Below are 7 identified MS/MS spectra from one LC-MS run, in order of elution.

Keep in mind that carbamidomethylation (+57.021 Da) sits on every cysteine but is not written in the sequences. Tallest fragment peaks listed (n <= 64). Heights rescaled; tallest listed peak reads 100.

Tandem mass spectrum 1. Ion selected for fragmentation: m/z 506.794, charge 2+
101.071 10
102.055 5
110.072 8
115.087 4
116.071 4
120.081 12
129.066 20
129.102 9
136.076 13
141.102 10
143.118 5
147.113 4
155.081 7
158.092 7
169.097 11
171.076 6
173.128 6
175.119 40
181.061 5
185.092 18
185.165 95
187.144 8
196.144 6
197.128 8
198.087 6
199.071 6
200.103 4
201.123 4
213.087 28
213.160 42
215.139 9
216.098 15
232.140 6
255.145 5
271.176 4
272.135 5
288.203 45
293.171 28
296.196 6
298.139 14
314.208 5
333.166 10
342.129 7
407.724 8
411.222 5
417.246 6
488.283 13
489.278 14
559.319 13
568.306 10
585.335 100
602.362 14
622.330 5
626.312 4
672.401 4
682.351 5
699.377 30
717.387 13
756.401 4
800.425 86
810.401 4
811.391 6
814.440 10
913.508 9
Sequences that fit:
1. VLTNPAEIR - secure, 99%
Calculated mass: 1011.5713 Da | Share of listed intensity explained: 67% | Bond coverage: 8 of 8 | Organism: Synechococcus elongatus
Fragment matches: Imm-E at 102.055, int. PA-CO at 141.102, y1-NH3 at 158.092, int. PA at 169.097, y1 at 175.119, a2 at 185.165, int. LT-CO at 187.144, int. LT-H2O at 197.128, int. TN-H2O at 198.087, b2 at 213.160, int. LT at 215.139, int. TN at 216.098, y2-NH3 at 271.176, y2 at 288.203, y5^2 at 293.171, b3-H2O at 296.196, int. PAE at 298.139, b3 at 314.208, b4-NH3 at 411.222, y3 at 417.246, y4 at 488.283, y5-NH3 at 568.306, y5 at 585.335, y6-NH3 at 682.351, y6 at 699.377, y7 at 800.425, y8 at 913.508

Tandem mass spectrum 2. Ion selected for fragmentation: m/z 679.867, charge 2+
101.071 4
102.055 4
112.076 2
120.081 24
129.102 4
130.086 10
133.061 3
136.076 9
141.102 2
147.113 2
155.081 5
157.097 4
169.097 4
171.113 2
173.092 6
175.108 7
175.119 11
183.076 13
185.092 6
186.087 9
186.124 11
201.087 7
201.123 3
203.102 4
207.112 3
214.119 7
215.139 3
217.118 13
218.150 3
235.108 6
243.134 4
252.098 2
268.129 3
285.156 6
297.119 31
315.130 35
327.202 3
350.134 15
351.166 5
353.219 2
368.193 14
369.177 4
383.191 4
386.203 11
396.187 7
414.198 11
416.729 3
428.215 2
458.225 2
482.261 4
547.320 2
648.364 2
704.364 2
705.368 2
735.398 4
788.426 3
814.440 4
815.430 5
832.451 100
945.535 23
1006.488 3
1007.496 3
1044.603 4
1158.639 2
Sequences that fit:
1. EANVLPSTTASLR - secure, 99%
Calculated mass: 1357.7201 Da | Share of listed intensity explained: 67% | Bond coverage: 8 of 12 | Organism: Synechococcus elongatus
Fragment matches: a1 at 102.055, int. PS-CO at 157.097, a2 at 173.092, int. TT-CO at 175.108, y1 at 175.119, b2-H2O at 183.076, int. PS at 185.092, int. AN at 186.087, int. NV-CO at 186.124, b2 at 201.087, int. SL at 201.123, int. TT at 203.102, int. NV at 214.119, int. ANV at 285.156, b3-H2O at 297.119, b3 at 315.130, int. NVL at 327.202, a4 at 386.203, b4-H2O at 396.187, b4 at 414.198, y8^2 at 416.729, int. PSTTA at 458.225, y5 at 547.320, y6 at 648.364, y7 at 735.398, y8-H2O at 814.440, y8-NH3 at 815.430, y8 at 832.451, y9 at 945.535, y10 at 1044.603, y11 at 1158.639

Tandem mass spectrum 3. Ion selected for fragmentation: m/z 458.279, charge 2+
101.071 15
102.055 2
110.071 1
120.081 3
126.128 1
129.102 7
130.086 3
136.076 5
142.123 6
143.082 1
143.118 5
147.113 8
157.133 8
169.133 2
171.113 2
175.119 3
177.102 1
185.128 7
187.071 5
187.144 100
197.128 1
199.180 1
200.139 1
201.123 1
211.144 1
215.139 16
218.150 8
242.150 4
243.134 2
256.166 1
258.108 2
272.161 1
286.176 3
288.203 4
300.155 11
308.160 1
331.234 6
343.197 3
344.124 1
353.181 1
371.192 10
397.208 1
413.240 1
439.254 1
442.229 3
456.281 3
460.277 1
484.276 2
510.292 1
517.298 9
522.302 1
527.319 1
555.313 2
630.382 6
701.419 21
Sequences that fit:
1. TIALGELAK - secure, 99%
Calculated mass: 914.5437 Da | Share of listed intensity explained: 79% | Bond coverage: 7 of 8
Fragment matches: Imm-E at 102.055, y1-H2O at 129.102, y1-NH3 at 130.086, int. LG-CO at 143.118, y1 at 147.113, int. IA-CO at 157.133, int. LG at 171.113, int. IA at 185.128, int. GE at 187.071, a2 at 187.144, b2-H2O at 197.128, y2-H2O at 200.139, y2-NH3 at 201.123, b2 at 215.139, y2 at 218.150, int. ALG at 242.150, int. EL at 243.134, b3 at 286.176, int. LGE at 300.155, y3 at 331.234, int. ALGE at 371.192, int. LGEL at 413.240, b5 at 456.281, y4 at 460.277, y5 at 517.298, y6 at 630.382, y7 at 701.419

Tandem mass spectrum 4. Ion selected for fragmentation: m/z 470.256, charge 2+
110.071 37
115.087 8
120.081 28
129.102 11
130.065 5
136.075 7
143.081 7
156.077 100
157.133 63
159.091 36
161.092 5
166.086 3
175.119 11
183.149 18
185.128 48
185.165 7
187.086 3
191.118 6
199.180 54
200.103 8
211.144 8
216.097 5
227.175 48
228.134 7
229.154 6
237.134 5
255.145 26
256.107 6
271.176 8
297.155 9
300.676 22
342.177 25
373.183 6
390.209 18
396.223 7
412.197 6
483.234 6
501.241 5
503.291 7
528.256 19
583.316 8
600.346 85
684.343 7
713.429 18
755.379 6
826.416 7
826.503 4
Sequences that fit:
1. IAAGVWSVH - secure, 99%
Calculated mass: 938.4974 Da | Share of listed intensity explained: 48% | Bond coverage: 7 of 8
Fragment matches: Imm-H at 110.071, int. AA-CO at 115.087, int. AA at 143.081, y1 at 156.077, a2 at 157.133, Imm-W at 159.091, b2 at 185.128, int. AAG at 200.103, int. AGV at 228.134, y2-H2O at 237.134, y2 at 255.145, y3 at 342.177, y4 at 528.256, y6 at 684.343, y7 at 755.379, y8 at 826.416

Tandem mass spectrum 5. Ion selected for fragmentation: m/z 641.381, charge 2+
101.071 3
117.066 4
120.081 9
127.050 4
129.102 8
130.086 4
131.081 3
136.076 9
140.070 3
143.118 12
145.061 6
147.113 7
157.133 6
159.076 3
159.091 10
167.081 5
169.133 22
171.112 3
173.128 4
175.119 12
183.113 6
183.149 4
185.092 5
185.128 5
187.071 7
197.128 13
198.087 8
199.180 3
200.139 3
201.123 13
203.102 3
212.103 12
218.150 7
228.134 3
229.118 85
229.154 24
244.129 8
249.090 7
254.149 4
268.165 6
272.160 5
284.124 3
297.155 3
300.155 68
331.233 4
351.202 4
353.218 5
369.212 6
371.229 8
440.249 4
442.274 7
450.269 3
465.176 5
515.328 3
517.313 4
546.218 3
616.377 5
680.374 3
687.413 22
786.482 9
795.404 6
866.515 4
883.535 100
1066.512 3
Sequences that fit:
1. LDAVPVATVQLR - secure, 99%
Calculated mass: 1280.7452 Da | Share of listed intensity explained: 64% | Bond coverage: 8 of 11
Fragment matches: Imm-Q at 101.071, int. AV-CO at 143.118, int. DA-CO at 159.076, int. VP-CO at 169.133, int. AV at 171.112, y1 at 175.119, int. DA at 187.071, int. VP at 197.128, int. VQ-CO at 200.139, a2 at 201.123, int. VQ at 228.134, b2 at 229.118, int. AVP at 268.165, a3 at 272.160, b3 at 300.155, int. PVAT at 369.212, int. VATV at 371.229, y8^2 at 442.274, y4 at 515.328, y5 at 616.377, y6 at 687.413, y7 at 786.482, y8 at 883.535

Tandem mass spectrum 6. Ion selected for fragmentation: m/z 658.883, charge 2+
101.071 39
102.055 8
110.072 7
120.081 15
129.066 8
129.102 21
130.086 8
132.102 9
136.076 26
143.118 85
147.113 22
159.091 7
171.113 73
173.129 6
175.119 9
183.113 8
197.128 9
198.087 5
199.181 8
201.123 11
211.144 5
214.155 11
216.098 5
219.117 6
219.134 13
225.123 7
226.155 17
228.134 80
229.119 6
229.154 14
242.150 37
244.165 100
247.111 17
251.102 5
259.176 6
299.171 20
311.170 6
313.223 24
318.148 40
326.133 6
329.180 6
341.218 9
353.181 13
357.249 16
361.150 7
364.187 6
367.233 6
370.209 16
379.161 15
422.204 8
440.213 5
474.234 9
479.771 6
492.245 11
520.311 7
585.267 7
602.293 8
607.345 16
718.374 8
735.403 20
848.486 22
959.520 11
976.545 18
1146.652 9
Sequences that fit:
1. VAGLQLQSYLPK - secure, 99%
Calculated mass: 1315.7500 Da | Share of listed intensity explained: 75% | Bond coverage: 10 of 11
Fragment matches: Imm-Q at 101.071, int. AG at 129.066, y1-H2O at 129.102, y1-NH3 at 130.086, Imm-Y at 136.076, a2 at 143.118, y1 at 147.113, b2 at 171.113, int. QS-H2O at 198.087, int. LP at 211.144, int. LQ-CO at 214.155, int. QS at 216.098, y2-H2O at 226.155, b3 at 228.134, int. LQ at 242.150, y2 at 244.165, int. SY at 251.102, int. GLQ at 299.171, int. LQS-H2O at 311.170, a4 at 313.223, int. LQS at 329.180, b4 at 341.218, y3 at 357.249, int. QSY-H2O at 361.150, int. SYL at 364.187, int. QLQ at 370.209, int. QSY at 379.161, y8-H2O^2 at 479.771, int. LQSY at 492.245, y4 at 520.311, y5 at 607.345, y6-NH3 at 718.374, y6 at 735.403, y7 at 848.486, y8-NH3 at 959.520, y8 at 976.545, y10 at 1146.652

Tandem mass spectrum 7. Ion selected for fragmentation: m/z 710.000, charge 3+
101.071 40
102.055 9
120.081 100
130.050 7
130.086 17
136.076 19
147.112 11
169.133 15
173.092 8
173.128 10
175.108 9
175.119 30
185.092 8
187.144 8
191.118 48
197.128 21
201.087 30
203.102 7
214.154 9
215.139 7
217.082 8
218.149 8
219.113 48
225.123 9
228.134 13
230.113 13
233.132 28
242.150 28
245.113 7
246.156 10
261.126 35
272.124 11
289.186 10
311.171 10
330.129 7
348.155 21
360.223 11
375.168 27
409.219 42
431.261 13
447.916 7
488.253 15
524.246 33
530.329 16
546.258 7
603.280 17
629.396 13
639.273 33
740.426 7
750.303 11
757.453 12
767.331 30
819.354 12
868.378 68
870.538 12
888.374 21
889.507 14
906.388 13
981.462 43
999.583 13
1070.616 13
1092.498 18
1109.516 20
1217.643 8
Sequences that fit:
1. M(+15.99)LNLDTDSIQLTQDDYAR - secure, 99%
Calculated mass: 2126.9790 Da | Share of listed intensity explained: 56% | Bond coverage: 15 of 17
Fragment matches: Imm-Q at 101.071, Imm-Y at 136.076, y1 at 175.119, int. LT-CO at 187.144, b2-CH4SO at 197.128, int. IQ-CO at 214.154, int. LT at 215.139, int. DT at 217.082, int. LN at 228.134, int. TQ at 230.113, a2 at 233.132, int. IQ at 242.150, y2 at 246.156, b2 at 261.126, b3-CH4SO at 311.171, b3 at 375.168, y3 at 409.219, b4 at 488.253, y4 at 524.246, y9-H2O^2 at 546.258, b5 at 603.280, y5 at 639.273, y6-NH3 at 750.303, y6 at 767.331, b7 at 819.354, y7 at 868.378, b8-H2O at 888.374, b8 at 906.388, y8 at 981.462, y9-NH3 at 1092.498, y9 at 1109.516

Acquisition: Sample species: Synechococcus elongatus PCC 7942 = FACHB-805. Isolated thylakoid membranes digested in-solution with trypsin (Rapigest, ammonium bicarbonate), C18 StageTip desalting; nanoLC-MS/MS on a Q Exactive in data-dependent top-10 mode; label-free quantification in Progenesis QI. Sample details: strain: PCC 7942; material: isolated thylakoid membranes; genotype: wild type; medium: BG11; treatment: growth light (40 µmol photons m-2 s-1); time: 14 days. The enzyme used for digestion was trypsin. Instrument | Q Exactive.